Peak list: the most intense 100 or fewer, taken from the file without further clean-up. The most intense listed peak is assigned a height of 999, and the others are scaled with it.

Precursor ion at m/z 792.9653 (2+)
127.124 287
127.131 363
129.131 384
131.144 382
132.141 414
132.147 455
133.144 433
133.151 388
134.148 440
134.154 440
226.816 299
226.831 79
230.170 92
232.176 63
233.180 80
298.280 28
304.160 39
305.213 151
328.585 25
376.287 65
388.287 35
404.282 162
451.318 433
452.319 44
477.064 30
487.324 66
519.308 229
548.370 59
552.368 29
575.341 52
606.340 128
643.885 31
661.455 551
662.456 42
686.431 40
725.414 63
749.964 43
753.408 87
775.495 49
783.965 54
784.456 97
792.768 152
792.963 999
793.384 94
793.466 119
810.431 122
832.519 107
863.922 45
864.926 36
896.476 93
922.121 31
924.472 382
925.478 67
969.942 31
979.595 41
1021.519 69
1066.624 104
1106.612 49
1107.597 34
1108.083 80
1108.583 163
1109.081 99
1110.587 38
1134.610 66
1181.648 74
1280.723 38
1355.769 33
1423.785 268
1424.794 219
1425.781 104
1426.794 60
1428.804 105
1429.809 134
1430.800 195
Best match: (tmtpro)-VDSFGNPIK(tmtpro) (confident, 99%)
Modified residues: a TMTpro tag on the N-terminus and a TMTpro tag on K9
Chemical formula: C60[13C]14H119N13[15N]4O20
Theoretical neutral mass: 1583.9168 Da
Mass error: -0.5 ppm
Matched intensity: 73%
Source protein: Uncharacterized protein (Bd3879, Q6MGP5)
Precursor neutral mass: 1583.916 Da
Fragment assignments:
* 792.963 = precursor²⁺
* 661.455 = y3
* 132.147 = tag reporter
* 134.148 = tag reporter
* 134.154 = tag reporter
* 133.144 = tag reporter
* 451.318 = y1
* 132.141 = tag reporter
* 133.151 = tag reporter
* 129.131 = tag reporter
* 924.472 = b6
* 131.144 = tag reporter
* 127.131 = tag reporter
* 127.124 = tag reporter
* 519.308 = b2
* 404.282 = b1
* 305.213 = tag ion
* 606.340 = b3
* 810.431 = b5
* 793.466 = precursor²⁺ isotope
* 832.519 = y5
* 1066.624 = y7
* 784.456 = precursor-NH3²⁺
* 896.476 = a6
* 753.408 = b4
* 1181.648 = y8
* 1021.519 = b7
* 925.478 = b6 isotope
* 1134.610 = b8
* 376.287 = a1
* 725.414 = a4
* 783.965 = precursor-H2O²⁺
* 775.495 = y4
* 1106.612 = a8
* 452.319 = y1 isotope
* 662.456 = y3 isotope
* 979.595 = y6

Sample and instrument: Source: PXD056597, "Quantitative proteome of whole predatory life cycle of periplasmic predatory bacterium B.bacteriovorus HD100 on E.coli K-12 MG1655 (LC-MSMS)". Sample origin: Bdellovibrio bacteriovorus HD100. The sample: strain: HD100 and K-12 MG1655; material: cell pellet; genotype: wild type; medium: Ca/HEPES buffer. The protease used was trypsin. MS/MS acquired on Orbitrap Fusion Lumos.